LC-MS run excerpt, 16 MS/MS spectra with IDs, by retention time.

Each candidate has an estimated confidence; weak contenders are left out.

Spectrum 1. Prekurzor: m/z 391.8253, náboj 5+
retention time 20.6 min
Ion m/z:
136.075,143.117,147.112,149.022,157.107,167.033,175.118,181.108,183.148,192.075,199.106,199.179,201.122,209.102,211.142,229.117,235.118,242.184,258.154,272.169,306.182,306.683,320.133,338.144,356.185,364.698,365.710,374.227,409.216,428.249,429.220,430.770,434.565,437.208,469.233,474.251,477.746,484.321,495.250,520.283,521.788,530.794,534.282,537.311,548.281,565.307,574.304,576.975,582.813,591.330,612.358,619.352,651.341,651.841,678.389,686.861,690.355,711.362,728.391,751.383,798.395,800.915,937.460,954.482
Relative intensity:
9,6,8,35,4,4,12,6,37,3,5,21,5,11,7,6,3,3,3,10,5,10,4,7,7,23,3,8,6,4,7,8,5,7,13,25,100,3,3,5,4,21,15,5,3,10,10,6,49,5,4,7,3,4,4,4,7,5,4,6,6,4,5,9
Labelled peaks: 175.118 = y1 +R | 272.169 = y2 +P | 591.330 = y4 +YR | 728.391 = y5 +H | 364.698 = y5^2+ | 429.220 = y6^2+ +E | 954.482 = y7 +P | 477.746 = y7^2+ | 534.282 = y8^2+ +I | 582.813 = y9^2+ +P | 651.341 = y10^2+ +H | 434.565 = y10^3+ | 686.861 = y11^2+ +A | 751.383 = y12^2+ +E | 800.915 = y13^2+ +V | 576.975 = y14^3+ +K | 157.107 = y1-H2O | 574.304 = y4-NH3 | 711.362 = y5-NH3 | 356.185 = y5-NH3^2+ | 937.460 = y7-NH3 | 469.233 = y7-NH3^2+ | 199.179 = a2 | 181.108 = internal-AH-CO | 183.148 = internal-PI-CO | 201.122 = internal-VE-CO | 209.102 = internal-AH | 211.142 = internal-PI | 229.117 = internal-VE | 235.118 = internal-HP | 242.184 = internal-IK | 320.133 = internal-EAH-H2O | 338.144 = internal-EAH | 428.249 = internal-KVEA | 437.208 = internal-VEAH | 136.075 = imm. Y | 651.841 = y10^2+ isotope
Match: IIKVEAHPIPEHYRPR
Certainty: 99%
Protein match: Geranylgeranyl diphosphate reductase, chloroplastic (PTTT1_LOCUS1495, A0A8J9T4A5); Order not shown by the fragments: Y13-R14

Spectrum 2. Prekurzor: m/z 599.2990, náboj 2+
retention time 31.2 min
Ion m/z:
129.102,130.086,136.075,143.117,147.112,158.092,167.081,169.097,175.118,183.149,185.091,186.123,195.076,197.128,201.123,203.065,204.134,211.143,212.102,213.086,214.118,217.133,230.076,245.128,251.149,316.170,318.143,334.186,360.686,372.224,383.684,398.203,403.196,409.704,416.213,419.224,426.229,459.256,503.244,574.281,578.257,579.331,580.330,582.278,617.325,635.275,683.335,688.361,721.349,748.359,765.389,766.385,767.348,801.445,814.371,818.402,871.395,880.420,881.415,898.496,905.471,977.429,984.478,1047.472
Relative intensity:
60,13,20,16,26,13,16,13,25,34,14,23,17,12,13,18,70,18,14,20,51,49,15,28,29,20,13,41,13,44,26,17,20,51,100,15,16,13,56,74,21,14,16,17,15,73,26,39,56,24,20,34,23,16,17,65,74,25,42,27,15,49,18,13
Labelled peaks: 147.112 = y1 +K | 419.224 = y4 +SNA | 683.335 = y6 +TY | 814.371 = y7 +M | 871.395 = y8 +G | 984.478 = y9 +I | 214.118 = b3 +GGV | 129.102 = y1-H2O | 130.086 = y1-NH3 | 201.123 = y2-NH3 | 186.123 = a3 | 136.075 = imm. Y
Match: GGVIGMTYSNAK
Certainty: 99%
Protein match: 3-oxoacyl-[acyl-carrier-protein] reductase (FABG, B7G1R8); Order not shown by the fragments: G1-V3, T7-Y8, S9-A11

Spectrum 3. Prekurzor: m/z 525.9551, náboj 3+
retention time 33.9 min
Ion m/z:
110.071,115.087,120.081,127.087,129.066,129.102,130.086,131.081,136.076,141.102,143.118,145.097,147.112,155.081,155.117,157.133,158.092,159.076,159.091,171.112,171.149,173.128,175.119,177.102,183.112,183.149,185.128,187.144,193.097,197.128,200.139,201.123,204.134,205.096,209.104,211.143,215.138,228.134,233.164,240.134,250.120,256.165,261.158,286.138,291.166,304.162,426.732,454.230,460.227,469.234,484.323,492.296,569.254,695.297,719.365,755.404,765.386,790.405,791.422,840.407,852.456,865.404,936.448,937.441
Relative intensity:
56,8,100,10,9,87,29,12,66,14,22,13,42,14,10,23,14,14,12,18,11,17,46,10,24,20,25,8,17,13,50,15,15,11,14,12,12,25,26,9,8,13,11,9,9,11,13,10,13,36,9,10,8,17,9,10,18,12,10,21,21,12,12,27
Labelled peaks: 147.112 = y1 +K | 755.404 = y7 | 852.456 = y8 +P | 426.732 = y8^2+ | 228.134 = b2 +NI | 129.102 = y1-H2O | 130.086 = y1-NH3 | 200.139 = a2 | 110.071 = imm. H
Match: NINIAPTPGALTHEK
Certainty: 90%
Protein match: EF-hand domain-containing protein (PTTT1_LOCUS48956, A0A8J9T5Y5); Order not shown by the fragments: N1-I2, N3-T7, G9-E14

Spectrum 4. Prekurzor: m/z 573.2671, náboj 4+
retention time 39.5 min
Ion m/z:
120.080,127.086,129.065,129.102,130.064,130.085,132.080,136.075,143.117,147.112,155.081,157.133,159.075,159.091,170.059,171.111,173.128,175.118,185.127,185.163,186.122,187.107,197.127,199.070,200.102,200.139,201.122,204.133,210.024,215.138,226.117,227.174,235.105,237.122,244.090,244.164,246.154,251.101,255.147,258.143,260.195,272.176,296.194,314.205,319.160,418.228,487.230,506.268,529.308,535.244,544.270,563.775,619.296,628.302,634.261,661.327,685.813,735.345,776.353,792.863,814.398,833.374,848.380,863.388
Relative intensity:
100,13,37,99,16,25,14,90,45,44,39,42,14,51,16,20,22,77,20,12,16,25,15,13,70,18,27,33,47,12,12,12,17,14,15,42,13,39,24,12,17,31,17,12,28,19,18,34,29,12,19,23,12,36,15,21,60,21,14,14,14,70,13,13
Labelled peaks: 175.118 = y1 +R | 246.154 = y2 +A | 506.268 = y8^2+ | 563.775 = y9^2+ +D | 628.302 = y10^2+ +E | 685.813 = y11^2+ +D | 735.345 = y12^2+ +V | 792.863 = y13^2+ +D | 619.296 = y10-H2O^2+ | 848.380 = y14-NH3^2+ | 272.176 = a2 | 136.075 = imm. Y | 159.091 = imm. W
Match: WIDYQDVDEDTEREHIAR
Certainty: 90%
Protein match: NodB homology domain-containing protein (PHATRDRAFT_40052, B7GAC5); Order not shown by the fragments: W1-Q5, T11-I16

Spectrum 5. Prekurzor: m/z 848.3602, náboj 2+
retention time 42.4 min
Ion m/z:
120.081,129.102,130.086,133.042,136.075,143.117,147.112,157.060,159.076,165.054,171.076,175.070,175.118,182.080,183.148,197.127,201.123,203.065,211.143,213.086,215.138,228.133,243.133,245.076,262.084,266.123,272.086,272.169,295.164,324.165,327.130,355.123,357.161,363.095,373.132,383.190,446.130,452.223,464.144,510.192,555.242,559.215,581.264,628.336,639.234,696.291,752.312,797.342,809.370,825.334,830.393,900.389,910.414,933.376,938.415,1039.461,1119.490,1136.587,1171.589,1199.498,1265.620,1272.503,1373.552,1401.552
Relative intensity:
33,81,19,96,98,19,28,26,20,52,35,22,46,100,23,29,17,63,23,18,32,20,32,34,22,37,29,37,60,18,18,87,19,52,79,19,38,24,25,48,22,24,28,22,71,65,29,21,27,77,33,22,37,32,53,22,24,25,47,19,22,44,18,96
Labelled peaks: 182.080 = y1 +Y | 295.164 = y2 +L | 1119.490 = y9 | 203.065 = b2 +SD | 363.095 = b3 +C(+57.02) | 464.144 = b4 +T | 900.389 = b8 | 1272.503 = b11 +QED | 1401.552 = b12 +E | 446.130 = b4-H2O | 559.215 = b5-H2O | 175.070 = a2 | 1373.552 = a12 | 324.165 = internal-SVH | 355.123 = internal-QED-H2O | 373.132 = internal-QED | 452.223 = internal-SVHQ | 510.192 = internal-HQED | 133.042 = imm. C(cam) | 136.075 = imm. Y
Match: SDC(+57.02)TISVHQEDELY
Certainty: 99%
Protein match: Ferredoxin (petF, A0A6B9XN65); Order not shown by the fragments: S1-D2, S6-H8, Q9-D11

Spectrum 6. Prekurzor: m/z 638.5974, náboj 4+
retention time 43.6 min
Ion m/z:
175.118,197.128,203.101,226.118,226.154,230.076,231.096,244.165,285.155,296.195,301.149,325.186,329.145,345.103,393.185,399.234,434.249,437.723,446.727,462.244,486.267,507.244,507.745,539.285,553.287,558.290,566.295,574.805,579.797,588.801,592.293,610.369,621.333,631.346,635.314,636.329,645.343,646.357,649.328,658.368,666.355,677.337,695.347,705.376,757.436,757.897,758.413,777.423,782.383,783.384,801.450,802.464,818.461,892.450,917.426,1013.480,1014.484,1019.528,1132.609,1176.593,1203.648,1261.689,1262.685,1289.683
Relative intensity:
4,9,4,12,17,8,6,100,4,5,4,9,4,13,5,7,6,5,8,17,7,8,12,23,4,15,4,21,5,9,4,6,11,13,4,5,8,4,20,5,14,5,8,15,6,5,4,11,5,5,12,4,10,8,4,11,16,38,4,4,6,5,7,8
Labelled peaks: 244.165 = y2 +PK | 801.450 = y7 | 1262.685 = y11 | 399.234 = b3 +RIE | 486.267 = b4 +S | 649.328 = b5 +Y | 777.423 = b6 +K | 892.450 = b7 +D | 446.727 = b7^2+ | 553.287 = b10^2+ +GGV | 1176.593 = b11 +A | 588.801 = b11^2+ | 1289.683 = b12 +I | 645.343 = b12^2+ | 757.897 = b14^2+ +PQ | 226.154 = y2-H2O | 574.805 = y10-NH3^2+ | 437.723 = b7-H2O^2+ | 579.797 = b11-H2O^2+ | 621.333 = a5 | 1261.689 = a12 | 230.076 = internal-DGG | 285.155 = internal-GGVA | 296.195 = internal-PVV | 301.149 = internal-KDG | 325.186 = internal-PQV | 329.145 = internal-DGGV | 462.244 = internal-PQVH | 558.290 = internal-PVVFD | 658.368 = internal-PQVHPV
Match: RIESYKDGGVAIPQVHPVVFDPK
Certainty: 99%
Protein match: Carbonic anhydrase (ptca2, Q5W8G5); Order not shown by the fragments: R1-E3, G8-V10, P13-Q14, V15-H16, P17-D21, P22-K23

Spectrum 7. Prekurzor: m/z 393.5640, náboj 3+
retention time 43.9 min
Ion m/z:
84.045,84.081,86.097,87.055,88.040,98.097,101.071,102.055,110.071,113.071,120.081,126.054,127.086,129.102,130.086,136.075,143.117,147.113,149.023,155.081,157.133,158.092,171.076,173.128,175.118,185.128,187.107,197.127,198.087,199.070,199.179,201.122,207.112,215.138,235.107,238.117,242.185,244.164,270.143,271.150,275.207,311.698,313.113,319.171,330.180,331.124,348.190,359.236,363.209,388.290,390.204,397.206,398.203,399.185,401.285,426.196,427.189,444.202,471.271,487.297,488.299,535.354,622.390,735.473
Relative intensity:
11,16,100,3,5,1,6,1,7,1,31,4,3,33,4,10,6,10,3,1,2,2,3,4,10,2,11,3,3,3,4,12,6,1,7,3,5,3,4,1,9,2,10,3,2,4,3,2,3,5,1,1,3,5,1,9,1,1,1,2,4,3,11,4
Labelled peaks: 147.113 = y1 +K | 275.207 = y2 +K | 388.290 = y3 +L | 535.354 = y4 +F | 622.390 = y5 +S | 311.698 = y5^2+ | 735.473 = y6 +I | 331.124 = b3 +QSD | 444.202 = b4 +I | 129.102 = y1-H2O | 130.086 = y1-NH3 | 359.236 = y6-H2O^2+ | 198.087 = b2-H2O | 199.070 = b2-NH3 | 313.113 = b3-H2O | 426.196 = b4-H2O | 101.071 = a1 | 173.128 = internal-IS-CO | 201.122 = internal-IS | 207.112 = internal-SF-CO | 235.107 = internal-SF | 242.185 = internal-LK | 330.180 = internal-ISF-H2O | 348.190 = internal-ISF | 84.045 = imm. Q-NH3 | 84.081 = imm. K-NH3 | 86.097 = imm. L/I | 88.040 = imm. D | 120.081 = imm. F
Match: QSDIISFLKK
Certainty: 99%
Protein match: CRAL-TRIO domain-containing protein (PHATRDRAFT_44766, B7FVK1); Order not shown by the fragments: Q1-D3

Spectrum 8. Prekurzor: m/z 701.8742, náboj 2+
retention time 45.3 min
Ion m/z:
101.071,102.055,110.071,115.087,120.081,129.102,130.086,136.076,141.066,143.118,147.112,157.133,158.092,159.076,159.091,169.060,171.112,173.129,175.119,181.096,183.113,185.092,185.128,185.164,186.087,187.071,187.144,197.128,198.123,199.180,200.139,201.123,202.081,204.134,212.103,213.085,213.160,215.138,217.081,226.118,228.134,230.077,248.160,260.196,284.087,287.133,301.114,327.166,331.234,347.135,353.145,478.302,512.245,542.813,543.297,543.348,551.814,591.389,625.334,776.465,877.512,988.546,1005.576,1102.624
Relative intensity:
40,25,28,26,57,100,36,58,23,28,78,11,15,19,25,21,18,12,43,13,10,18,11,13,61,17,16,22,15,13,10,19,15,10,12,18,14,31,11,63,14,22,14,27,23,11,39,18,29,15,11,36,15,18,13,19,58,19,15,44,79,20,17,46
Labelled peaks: 147.112 = y1 +K | 260.196 = y2 +L | 331.234 = y3 +A | 478.302 = y4 +F | 591.389 = y5 +I | 776.465 = y7 +GQ | 877.512 = y8 +T | 1005.576 = y9 +Q | 1102.624 = y10 +P | 551.814 = y10^2+ | 186.087 = b2 +AN | 301.114 = b3 +D | 129.102 = y1-H2O | 130.086 = y1-NH3 | 988.546 = y9-NH3 | 542.813 = y10-H2O^2+ | 543.297 = y10-NH3^2+ | 169.060 = b2-NH3 | 284.087 = b3-NH3 | 158.092 = a2 | 141.066 = internal-TG-H2O | 157.133 = internal-AL-CO | 159.076 = internal-TG | 185.092 = internal-DP-CO | 185.128 = internal-AL | 198.123 = internal-PQ-CO | 202.081 = internal-ND-CO | 213.085 = internal-DP | 226.118 = internal-PQ | 230.077 = internal-ND | 287.133 = internal-QTG | 327.166 = internal-PQT | 512.245 = internal-PQTGQ | 625.334 = internal-PQTGQI | 101.071 = imm. Q | 120.081 = imm. F
Match: ANDPQTGQIFALK
Certainty: 90%
Protein match: non-specific serine/threonine protein kinase (PTTT1_LOCUS36315, A0A8J9X7A0); Order not shown by the fragments: A1-N2, G7-Q8

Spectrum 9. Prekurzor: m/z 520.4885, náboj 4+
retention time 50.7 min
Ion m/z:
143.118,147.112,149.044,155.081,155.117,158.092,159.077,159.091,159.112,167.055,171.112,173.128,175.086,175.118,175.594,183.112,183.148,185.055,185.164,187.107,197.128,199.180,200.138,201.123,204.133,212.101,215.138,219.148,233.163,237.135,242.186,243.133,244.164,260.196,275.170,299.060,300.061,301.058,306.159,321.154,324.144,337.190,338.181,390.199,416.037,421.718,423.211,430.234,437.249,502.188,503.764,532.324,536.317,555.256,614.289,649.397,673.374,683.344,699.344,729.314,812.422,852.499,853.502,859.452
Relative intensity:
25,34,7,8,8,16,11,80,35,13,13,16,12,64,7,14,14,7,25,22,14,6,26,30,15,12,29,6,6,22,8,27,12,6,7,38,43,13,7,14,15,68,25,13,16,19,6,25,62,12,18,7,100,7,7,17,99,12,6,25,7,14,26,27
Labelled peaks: 175.118 = y1 +R | 338.181 = y2 +Y | 437.249 = y3 +V | 536.317 = y4 +V | 673.374 = y5 +H | 337.190 = y5^2+ | 859.452 = y6 +W | 430.234 = y6^2+ | 503.764 = y7^2+ +F | 614.289 = b5 | 729.314 = b6 +D | 158.092 = y1-NH3 | 321.154 = y2-NH3 | 421.718 = y6-NH3^2+ | 200.138 = a2 | 237.135 = internal-HV | 324.144 = internal-WH | 423.211 = internal-WHV | 502.188 = internal-RDDD | 159.091 = imm. W
Match: NLRDDDNDDFWHVVYR
Certainty: 99%
Protein match: Fungal lipase-type domain-containing protein (PHATR_43856, B5Y4J7); Order not shown by the fragments: N1-D5, N7-D9

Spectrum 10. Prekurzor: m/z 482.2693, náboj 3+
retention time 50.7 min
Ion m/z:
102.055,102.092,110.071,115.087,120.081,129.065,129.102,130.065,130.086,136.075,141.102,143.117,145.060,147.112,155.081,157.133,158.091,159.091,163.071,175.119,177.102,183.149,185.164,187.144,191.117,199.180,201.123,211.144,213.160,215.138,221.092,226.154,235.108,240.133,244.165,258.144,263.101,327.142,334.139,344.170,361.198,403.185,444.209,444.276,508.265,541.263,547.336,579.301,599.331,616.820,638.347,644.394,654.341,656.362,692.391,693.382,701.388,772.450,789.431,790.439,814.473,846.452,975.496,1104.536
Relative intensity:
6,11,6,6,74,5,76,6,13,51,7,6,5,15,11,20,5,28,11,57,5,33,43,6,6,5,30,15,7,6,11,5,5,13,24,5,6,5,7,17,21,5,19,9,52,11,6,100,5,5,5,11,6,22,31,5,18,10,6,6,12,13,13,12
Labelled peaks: 175.119 = y1 +R | 361.198 = y2 +W | 508.265 = y3 +F | 579.301 = y4 +A | 692.391 = y5 +L | 789.431 = y6 +P | 846.452 = y7 +G | 975.496 = y8 +E | 1104.536 = y9 +E | 616.820 = y10^2+ +K | 213.160 = b2 +VI | 599.331 = b5 +KEE | 656.362 = b6 +G | 158.091 = y1-NH3 | 344.170 = y2-NH3 | 638.347 = b6-H2O | 185.164 = a2 | 155.081 = internal-GP | 183.149 = internal-PL-CO | 211.144 = internal-PL | 240.133 = internal-KE-H2O | 258.144 = internal-KE | 444.209 = internal-KEEG | 102.055 = imm. E | 120.081 = imm. F | 159.091 = imm. W
Match: VIKEEGPLAFWR
Certainty: 99%
Protein match: Mitochondrial 2-oxoglutarate/malate carrier protein (PTTT1_LOCUS3538, A0A8J9X2U1); Order not shown by the fragments: V1-I2

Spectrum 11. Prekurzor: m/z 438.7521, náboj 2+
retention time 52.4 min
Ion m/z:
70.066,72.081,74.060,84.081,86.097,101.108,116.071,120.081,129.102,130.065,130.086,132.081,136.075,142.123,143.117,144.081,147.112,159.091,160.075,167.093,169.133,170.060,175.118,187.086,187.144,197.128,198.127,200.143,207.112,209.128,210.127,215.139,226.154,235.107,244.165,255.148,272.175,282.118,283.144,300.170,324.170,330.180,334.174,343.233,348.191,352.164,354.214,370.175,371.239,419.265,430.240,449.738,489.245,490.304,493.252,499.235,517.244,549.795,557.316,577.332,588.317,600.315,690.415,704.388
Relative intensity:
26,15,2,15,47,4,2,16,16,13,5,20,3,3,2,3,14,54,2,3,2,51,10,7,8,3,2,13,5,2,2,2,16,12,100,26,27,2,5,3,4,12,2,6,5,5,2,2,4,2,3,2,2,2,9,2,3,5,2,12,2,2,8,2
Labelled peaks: 147.112 = y1 +K | 244.165 = y2 +P | 343.233 = y3 +V | 490.304 = y4 +F | 577.332 = y5 +S | 690.415 = y6 +L | 300.170 = b2 +WL | 129.102 = y1-H2O | 130.086 = y1-NH3 | 226.154 = y2-H2O | 272.175 = a2 | 430.240 = precursor-NH3^2+ | 169.133 = internal-VP-CO | 197.128 = internal-VP | 207.112 = internal-SF-CO | 235.107 = internal-SF | 330.180 = internal-LSF-H2O | 334.174 = internal-SFV | 348.191 = internal-LSF | 70.066 = imm. P | 72.081 = imm. V | 84.081 = imm. K-NH3 | 86.097 = imm. L/I | 101.108 = imm. K | 120.081 = imm. F | 159.091 = imm. W
Match: WLSFVPK
Certainty: 99%
Protein match: Acetyl-coa carboxylase (ACC1, B7G7S4); Order not shown by the fragments: none

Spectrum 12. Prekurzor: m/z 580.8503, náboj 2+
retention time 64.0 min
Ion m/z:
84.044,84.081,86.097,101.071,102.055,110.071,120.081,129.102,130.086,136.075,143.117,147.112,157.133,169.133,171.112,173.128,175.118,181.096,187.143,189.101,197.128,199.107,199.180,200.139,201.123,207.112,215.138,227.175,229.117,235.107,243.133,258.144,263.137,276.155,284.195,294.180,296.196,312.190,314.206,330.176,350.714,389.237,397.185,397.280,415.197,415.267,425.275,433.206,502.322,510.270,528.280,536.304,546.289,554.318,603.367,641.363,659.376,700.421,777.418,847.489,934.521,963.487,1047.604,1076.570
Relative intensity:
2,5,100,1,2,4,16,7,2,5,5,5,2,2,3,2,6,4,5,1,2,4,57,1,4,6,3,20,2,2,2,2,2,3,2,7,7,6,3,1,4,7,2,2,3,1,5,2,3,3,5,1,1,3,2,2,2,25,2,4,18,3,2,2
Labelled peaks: 147.112 = y1 +K | 276.155 = y2 +E | 389.237 = y3 +L | 502.322 = y4 +I | 603.367 = y5 +T | 700.421 = y6 +P | 350.714 = y6^2+ | 847.489 = y7 +F | 934.521 = y8 +S | 1047.604 = y9 +L | 227.175 = b2 +LL | 314.206 = b3 +S | 659.376 = b6 +FPT | 129.102 = y1-H2O | 130.086 = y1-NH3 | 258.144 = y2-H2O | 296.196 = b3-H2O | 641.363 = b6-H2O | 199.180 = a2 | 171.112 = internal-PT-CO | 173.128 = internal-LS-CO | 181.096 = internal-PT-H2O | 187.143 = internal-TI-CO | 197.128 = internal-TI-H2O | 199.107 = internal-PT | 201.123 = internal-LS | 207.112 = internal-SF-CO | 215.138 = internal-TI | 235.107 = internal-SF | 243.133 = internal-LE | 294.180 = internal-PTI-H2O | 312.190 = internal-PTI | 425.275 = internal-PTIL | 433.206 = internal-SFPT | 554.318 = internal-PTILE | 84.044 = imm. E-H2O | 84.081 = imm. K-NH3 | 86.097 = imm. L/I | 102.055 = imm. E | 120.081 = imm. F
Match: LLSFPTILEK
Certainty: 99%
Protein match: ArsA/GET3 Anion-transporting ATPase-like domain-containing protein (PTTT1_LOCUS19821, A0A8J9X475); Order not shown by the fragments: none

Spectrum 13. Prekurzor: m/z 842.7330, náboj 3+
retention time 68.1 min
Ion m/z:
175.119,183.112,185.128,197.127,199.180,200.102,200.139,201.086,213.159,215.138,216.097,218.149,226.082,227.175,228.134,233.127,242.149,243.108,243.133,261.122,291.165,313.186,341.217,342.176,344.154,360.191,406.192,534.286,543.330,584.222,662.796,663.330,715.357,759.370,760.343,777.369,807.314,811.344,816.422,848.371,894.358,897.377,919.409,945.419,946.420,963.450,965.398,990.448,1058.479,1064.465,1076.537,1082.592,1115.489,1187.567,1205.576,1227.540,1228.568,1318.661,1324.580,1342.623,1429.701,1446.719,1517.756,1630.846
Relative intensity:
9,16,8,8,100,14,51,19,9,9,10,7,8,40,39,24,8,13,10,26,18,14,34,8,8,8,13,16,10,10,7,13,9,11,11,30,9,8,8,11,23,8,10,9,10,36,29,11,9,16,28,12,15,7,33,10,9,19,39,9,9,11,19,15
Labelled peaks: 218.149 = y2 +AK | 894.358 = y8 | 965.398 = y9 +A | 1064.465 = y10 +V | 1227.540 = y11 +Y | 1324.580 = y12 +P | 662.796 = y12^2+ | 201.086 = b2 +AE | 848.371 = b9 | 919.409 = b10 +A | 990.448 = b11 +A | 200.139 = y2-H2O
Match: AEAEGATFAAAVLPYVASC(+57.02)NAEDAK
Certainty: 90%
Protein match: Iron starvation induced protein (ISIP2A, B7FYL2); Order not shown by the fragments: A1-E2, A3-A9, V12-L13, S18-D23, A24-K25

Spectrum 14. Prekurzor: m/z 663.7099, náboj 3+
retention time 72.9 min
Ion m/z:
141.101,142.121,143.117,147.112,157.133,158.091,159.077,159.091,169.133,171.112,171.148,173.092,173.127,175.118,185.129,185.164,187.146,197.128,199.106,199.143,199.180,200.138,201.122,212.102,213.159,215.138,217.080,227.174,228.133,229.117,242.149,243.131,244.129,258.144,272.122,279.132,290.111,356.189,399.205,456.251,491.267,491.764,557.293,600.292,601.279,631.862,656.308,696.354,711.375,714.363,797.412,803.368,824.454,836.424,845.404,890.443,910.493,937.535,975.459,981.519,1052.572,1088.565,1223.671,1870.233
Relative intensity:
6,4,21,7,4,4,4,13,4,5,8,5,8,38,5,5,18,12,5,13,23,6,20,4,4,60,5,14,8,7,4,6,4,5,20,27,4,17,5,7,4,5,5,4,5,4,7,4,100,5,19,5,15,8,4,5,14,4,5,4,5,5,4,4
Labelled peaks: 175.118 = y1 +R | 557.293 = y5 | 711.375 = y7 +PG | 356.189 = y7^2+ | 824.454 = y8 +L | 937.535 = y9 +L | 199.143 = b2 +VV | 797.412 = b10 | 910.493 = b11 +L | 981.519 = b12 +A | 1052.572 = b13 +A | 158.091 = y1-NH3 | 171.148 = a2 | 212.102 = internal-PGG | 242.149 = internal-AGL
Match: VVVEGGGAAGLAALLPGGPLDR
Certainty: 90%
Protein match: Tryptophan synthase beta chain-like PALP domain-containing protein (PTTT1_LOCUS53024, A0A8J9SHD0); Order not shown by the fragments: V3-G10, P16-G17, G18-D21

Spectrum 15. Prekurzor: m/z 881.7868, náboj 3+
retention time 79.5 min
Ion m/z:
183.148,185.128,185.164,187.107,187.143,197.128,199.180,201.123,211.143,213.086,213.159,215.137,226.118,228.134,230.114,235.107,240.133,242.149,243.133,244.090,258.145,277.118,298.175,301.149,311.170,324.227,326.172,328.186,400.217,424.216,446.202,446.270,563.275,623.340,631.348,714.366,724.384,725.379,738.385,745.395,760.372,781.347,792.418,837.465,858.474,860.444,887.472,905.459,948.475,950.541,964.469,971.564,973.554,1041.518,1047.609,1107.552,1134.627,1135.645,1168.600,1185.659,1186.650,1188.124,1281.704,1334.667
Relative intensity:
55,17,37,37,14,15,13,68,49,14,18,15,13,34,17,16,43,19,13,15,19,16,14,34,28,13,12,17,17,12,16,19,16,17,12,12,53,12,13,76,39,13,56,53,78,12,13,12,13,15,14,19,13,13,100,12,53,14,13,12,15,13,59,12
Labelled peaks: 623.340 = y5 | 724.384 = y6 +T | 837.465 = y7 +L | 950.541 = y8 +L | 1047.609 = y9 +P | 1134.627 = y10 +S | 1281.704 = y11 +F | 258.145 = b3 +AVS | 400.217 = b5 +AA | 563.275 = b6 +Y | 240.133 = b3-H2O | 311.170 = b4-H2O | 230.114 = internal-SAA | 298.175 = internal-SPL | 324.227 = internal-PLL
Match: AVSAAYAGQGSQDGVFSPLLTFDLTK
Certainty: 90%
Protein match: Dipeptidase (PHATRDRAFT_32733, B7FSH0); Order not shown by the fragments: A1-S3, A7-V15, F22-K26
Likely also present: SMFEEAVEKFGTVDVLINNAGITR/3 at m/z 880.78, with 446.270 = y4 | 631.348 = y6 | 745.395 = y7 | 858.474 = y8 | 971.564 = y9 | 1185.659 = y11

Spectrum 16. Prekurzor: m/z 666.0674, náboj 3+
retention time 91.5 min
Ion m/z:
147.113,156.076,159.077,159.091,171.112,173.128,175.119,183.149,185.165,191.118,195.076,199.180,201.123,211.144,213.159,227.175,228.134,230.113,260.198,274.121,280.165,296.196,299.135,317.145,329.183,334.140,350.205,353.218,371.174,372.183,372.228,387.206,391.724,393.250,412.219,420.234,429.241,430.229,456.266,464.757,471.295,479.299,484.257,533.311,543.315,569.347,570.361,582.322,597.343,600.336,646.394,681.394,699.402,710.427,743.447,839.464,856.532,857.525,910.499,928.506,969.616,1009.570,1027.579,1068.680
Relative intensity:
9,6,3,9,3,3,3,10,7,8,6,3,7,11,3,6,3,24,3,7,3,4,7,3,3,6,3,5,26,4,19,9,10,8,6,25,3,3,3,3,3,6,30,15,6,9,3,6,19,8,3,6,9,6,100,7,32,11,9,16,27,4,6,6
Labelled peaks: 147.113 = y1 +K | 260.198 = y2 +L | 533.311 = y4 +C(+57.02)L | 646.394 = y5 +L | 743.447 = y6 +P | 372.228 = y6^2+ | 856.532 = y7 +L | 969.616 = y8 +L | 1068.680 = y9 +V | 570.361 = y10^2+ +A | 230.113 = b2 +TQ | 317.145 = b3 +S | 430.229 = b4 +L | 543.315 = b5 +L | 600.336 = b6 +G | 699.402 = b7 +V | 928.506 = b10 +TGA | 1027.579 = b11 +V | 299.135 = b3-H2O | 412.219 = b4-H2O | 582.322 = b6-H2O | 681.394 = b7-H2O | 839.464 = b9-H2O | 910.499 = b10-H2O | 1009.570 = b11-H2O | 159.077 = internal-TG | 171.112 = internal-LG | 173.128 = internal-SL-CO | 183.149 = internal-LP-CO | 185.165 = internal-VL-CO | 199.180 = internal-LL-CO | 201.123 = internal-SL | 211.144 = internal-LP | 213.159 = internal-VL | 227.175 = internal-LL | 228.134 = internal-GAV | 274.121 = internal-LC(+57.02) | 329.183 = internal-QSL | 371.174 = internal-PLC(+57.02) | 387.206 = internal-LC(+57.02)L | 484.257 = internal-LPLC(+57.02) | 597.343 = internal-PLC(+57.02)LL
Match: TQSLLGVTGAVLLPLC(+57.02)LLK
Certainty: 99%
Protein match: Amino acid transporter transmembrane domain-containing protein (PTTT1_LOCUS35249, A0A8J9X5P1); Order not shown by the fragments: T1-Q2, T8-G9, C16-L17

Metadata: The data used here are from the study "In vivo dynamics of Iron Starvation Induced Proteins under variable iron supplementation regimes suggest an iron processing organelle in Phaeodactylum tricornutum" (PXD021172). The sample comes from Phaeodactylum tricornutum. The sample: material: cells. Digestion protease: trypsin. The instrument in this experiment was Q Exactive Plus.